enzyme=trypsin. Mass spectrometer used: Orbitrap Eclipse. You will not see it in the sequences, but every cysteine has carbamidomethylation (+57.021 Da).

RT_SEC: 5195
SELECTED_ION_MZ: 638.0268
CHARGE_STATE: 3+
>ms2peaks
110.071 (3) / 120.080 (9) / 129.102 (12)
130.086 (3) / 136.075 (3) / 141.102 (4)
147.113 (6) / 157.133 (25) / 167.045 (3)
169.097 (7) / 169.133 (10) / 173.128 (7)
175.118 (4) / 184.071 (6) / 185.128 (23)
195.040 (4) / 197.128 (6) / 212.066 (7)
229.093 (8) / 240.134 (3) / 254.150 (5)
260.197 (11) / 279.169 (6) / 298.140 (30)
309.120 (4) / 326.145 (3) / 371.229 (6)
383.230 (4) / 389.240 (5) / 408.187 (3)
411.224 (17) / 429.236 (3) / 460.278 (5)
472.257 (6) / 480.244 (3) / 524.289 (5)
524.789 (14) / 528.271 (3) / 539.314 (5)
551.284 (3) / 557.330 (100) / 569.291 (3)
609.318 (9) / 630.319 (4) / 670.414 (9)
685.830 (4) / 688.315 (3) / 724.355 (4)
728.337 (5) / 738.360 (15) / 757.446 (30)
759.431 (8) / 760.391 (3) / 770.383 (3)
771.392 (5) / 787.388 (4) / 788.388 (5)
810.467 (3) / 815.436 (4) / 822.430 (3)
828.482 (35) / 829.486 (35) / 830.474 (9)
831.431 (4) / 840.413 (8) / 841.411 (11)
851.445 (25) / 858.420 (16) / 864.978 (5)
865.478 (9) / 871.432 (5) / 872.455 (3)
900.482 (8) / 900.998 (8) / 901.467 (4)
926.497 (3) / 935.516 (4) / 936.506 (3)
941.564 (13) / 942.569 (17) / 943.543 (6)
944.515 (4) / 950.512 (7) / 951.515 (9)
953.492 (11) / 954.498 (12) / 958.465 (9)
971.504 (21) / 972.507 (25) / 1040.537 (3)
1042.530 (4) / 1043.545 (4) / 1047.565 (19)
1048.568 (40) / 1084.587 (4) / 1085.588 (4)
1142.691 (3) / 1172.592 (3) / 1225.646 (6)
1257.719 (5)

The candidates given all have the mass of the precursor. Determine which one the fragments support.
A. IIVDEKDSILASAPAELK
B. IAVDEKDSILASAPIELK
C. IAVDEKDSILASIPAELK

Which one? C, IAVDEKDSILASIPAELK.

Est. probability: 99%
Annotated peaks: 129.102 y1-H2O, 130.086 y1-NH3, 147.113 y1, 157.133 a2, 185.128 b2, 260.197 y2, 279.169 y5^2, 298.140 internal PAE, 371.229 y3-H2O, 389.240 y3, 411.224 internal IPAE, 429.236 internal DSIL, 460.278 y4, 528.271 b5, 539.314 y5-H2O, 557.330 y5, 670.414 y6, 757.446 y7, 771.392 b7, 810.467 y8-H2O, 828.482 y8, 829.486 y8+i, 840.413 b8-H2O, 858.420 b8, 941.564 y9, 953.492 b9-H2O, 954.498 b9-H2O+i, 971.504 b9, 972.507 b9+i, 1084.587 b10, 1085.588 b10+i